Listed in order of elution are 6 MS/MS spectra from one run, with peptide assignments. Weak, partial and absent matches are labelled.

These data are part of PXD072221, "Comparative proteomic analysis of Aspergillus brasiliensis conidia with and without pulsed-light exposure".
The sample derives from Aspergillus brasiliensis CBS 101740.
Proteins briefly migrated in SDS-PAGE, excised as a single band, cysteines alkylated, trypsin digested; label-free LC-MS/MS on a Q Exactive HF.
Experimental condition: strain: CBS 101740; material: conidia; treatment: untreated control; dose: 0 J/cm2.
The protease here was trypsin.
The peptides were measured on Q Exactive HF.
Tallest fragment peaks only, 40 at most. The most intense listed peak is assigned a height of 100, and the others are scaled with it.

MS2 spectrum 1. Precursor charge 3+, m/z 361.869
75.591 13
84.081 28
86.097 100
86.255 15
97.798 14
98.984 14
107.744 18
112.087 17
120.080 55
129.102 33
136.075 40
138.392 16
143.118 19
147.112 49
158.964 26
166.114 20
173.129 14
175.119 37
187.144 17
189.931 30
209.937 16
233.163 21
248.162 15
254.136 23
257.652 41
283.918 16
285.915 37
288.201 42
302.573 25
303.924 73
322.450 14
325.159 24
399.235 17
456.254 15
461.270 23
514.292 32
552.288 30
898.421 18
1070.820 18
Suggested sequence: EGRLNPELR 85%; none of these 15%
Mods: none | Elemental formula: C45H78N16O15 | Share of listed intensity explained: 33% | Cleavages seen: 4 of 8 | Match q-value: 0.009 | Neutral mass: 1082.585 Da
Annotated peaks:
- 86.10: imm(L/I)
- 288.20: y2
- 257.65: y4 2+
- 175.12: y1
- 514.29: y4
- 552.29: b5-H2O
- 325.16: b3-H2O
- 399.24: y3-H2O
- 112.09: imm(R-NH3)
- 456.25: b4

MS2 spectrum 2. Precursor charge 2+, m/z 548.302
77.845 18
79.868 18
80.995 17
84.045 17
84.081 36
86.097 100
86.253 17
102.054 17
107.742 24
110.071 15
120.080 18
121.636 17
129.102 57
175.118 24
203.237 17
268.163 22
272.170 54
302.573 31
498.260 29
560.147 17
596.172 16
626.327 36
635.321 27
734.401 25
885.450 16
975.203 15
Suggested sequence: FTIVHPEPR 85%; none of these 15%
Mods: none | Elemental formula: C51H78N14O13 | Share of listed intensity explained: 43% | Cleavages seen: 4 of 8 | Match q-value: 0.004 | Neutral mass: 1094.589 Da
Annotated peaks:
- 86.10: imm(L/I)
- 272.17: y2
- 498.26: y4
- 635.32: y5
- 175.12: y1
- 120.08: imm(F)
- 84.05: imm(E-H2O)
- 102.05: imm(E)
- 110.07: imm(H)

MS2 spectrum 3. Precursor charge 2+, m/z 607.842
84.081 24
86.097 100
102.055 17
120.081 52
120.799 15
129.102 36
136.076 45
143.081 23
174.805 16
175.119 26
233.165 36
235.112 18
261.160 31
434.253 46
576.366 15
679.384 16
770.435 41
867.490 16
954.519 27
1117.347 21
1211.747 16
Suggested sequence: LFSPPENVALK 80%; none of these 20%
Neutral mass: 1213.669 Da
Annotated peaks:
- 86.10: imm(L/I)
- 120.08: imm(F)
- 434.25: y8 2+
- 770.44: y7
- 233.17: a2
- 129.10: y1-H2O
- 261.16: b2
- 954.52: y9
- 84.08: imm(K-NH3)
- 102.06: imm(E)
- 867.49: y8

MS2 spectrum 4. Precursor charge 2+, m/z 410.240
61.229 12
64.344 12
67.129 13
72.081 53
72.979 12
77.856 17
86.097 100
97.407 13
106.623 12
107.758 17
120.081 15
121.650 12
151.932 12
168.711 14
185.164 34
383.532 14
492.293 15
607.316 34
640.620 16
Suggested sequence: LVDGLFR 55%; none of these 45%
Neutral mass: 818.465 Da
Annotated peaks:
- 86.10: imm(L/I)
- 72.08: imm(V)
- 607.32: y5
- 185.16: a2
- 120.08: imm(F)
- 492.29: y4

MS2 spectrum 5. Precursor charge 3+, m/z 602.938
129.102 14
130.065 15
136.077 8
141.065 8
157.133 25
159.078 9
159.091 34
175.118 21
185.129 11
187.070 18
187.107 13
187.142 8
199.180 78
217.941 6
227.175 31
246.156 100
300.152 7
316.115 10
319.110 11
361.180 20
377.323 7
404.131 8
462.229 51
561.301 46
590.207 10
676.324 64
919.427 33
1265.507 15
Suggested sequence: unidentified
Neutral mass: 1805.792 Da

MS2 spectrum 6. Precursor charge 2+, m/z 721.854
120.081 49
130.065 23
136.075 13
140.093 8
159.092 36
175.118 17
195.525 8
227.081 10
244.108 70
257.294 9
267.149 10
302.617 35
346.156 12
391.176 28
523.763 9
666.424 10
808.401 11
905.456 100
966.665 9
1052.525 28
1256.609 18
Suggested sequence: no confident match
Neutral mass: 1441.693 Da